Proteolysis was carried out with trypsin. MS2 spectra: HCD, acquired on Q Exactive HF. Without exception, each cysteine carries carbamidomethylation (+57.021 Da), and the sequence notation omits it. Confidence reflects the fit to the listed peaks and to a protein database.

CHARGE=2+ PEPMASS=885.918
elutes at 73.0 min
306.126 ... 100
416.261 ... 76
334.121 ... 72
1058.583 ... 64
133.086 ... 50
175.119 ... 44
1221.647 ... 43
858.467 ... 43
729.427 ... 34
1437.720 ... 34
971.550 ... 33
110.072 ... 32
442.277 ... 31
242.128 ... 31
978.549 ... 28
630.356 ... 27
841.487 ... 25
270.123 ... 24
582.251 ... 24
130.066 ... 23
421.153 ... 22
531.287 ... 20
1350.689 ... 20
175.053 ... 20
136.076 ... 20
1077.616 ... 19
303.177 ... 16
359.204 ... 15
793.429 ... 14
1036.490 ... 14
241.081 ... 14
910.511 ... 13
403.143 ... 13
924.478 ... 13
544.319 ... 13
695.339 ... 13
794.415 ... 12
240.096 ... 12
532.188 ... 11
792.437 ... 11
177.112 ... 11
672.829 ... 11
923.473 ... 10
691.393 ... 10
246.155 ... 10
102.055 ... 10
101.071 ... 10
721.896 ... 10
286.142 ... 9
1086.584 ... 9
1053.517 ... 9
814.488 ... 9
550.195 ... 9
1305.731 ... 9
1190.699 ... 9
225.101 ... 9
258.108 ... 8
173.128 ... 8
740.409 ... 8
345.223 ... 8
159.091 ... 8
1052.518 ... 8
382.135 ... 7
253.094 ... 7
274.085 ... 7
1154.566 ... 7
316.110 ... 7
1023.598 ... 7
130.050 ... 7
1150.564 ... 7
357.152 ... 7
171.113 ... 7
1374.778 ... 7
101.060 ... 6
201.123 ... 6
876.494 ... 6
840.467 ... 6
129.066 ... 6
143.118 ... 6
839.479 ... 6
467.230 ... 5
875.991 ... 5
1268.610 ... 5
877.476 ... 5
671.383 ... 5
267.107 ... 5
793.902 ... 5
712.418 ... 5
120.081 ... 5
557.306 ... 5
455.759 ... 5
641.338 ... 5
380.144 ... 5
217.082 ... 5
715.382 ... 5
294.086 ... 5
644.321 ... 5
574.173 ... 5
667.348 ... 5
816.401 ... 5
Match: M[Oxidation]WSEYSLEVVDAVAR, probability 0.99
Modified residues: oxidation on M1 | Molecular formula: C78H119N19O26S | Monoisotopic mass: 1769.8294 Da | Cleavages seen: 13 of 14 | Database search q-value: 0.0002 | Precursor neutral mass: 1769.821 Da | Order not fixed by the main ion series: M1-W2
Peaks accounted for: y1+ = 175.119, y2+ = 246.155, y3+ = 345.223, y4+ = 416.261, y5+ = 531.287, y6+ = 630.356, y7+ = 729.427, y8+ = 858.467, y9+ = 971.550, y10+ = 1058.583, y11+ = 1221.647, y12+ = 1350.689, y13+ = 1437.720, b2+ = 334.121, b3+ = 421.153, b4+ = 550.195, b2-CH4SO+ = 270.123, b2-H2O+ = 316.110, b3-CH4SO+ = 357.152, b3-H2O+ = 403.143, b4-H2O+ = 532.188, a2+ = 306.126, internal-AV-CO = 143.118, internal-AV = 171.113, internal-SL-CO = 173.128, internal-SL = 201.123, internal-SE = 217.082, internal-VDA = 286.142, internal-SEY = 380.144, E immonium = 102.055, Y immonium = 136.076, W immonium = 159.091